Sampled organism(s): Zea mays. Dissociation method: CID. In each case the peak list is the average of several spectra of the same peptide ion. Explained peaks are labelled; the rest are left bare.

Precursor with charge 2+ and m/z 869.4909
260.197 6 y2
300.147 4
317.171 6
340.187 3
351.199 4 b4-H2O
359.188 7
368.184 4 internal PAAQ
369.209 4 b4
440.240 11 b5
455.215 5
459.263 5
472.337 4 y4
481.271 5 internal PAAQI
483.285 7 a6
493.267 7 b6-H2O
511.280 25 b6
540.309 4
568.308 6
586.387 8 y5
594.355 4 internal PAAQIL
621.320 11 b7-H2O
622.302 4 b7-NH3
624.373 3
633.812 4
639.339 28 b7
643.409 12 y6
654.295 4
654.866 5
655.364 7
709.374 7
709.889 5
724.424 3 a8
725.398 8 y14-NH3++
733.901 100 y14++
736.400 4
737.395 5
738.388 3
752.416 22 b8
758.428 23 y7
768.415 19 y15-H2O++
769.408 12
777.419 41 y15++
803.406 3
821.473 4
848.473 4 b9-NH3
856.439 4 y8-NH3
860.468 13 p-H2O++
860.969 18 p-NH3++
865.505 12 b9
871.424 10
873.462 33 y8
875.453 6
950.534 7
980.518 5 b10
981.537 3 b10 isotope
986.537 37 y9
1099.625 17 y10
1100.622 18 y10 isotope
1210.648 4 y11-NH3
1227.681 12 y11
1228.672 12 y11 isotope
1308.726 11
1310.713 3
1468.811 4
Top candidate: LASPAAQILDN(+0.98)GNLVLK [98%]
Elemental formula: C77H132N20O25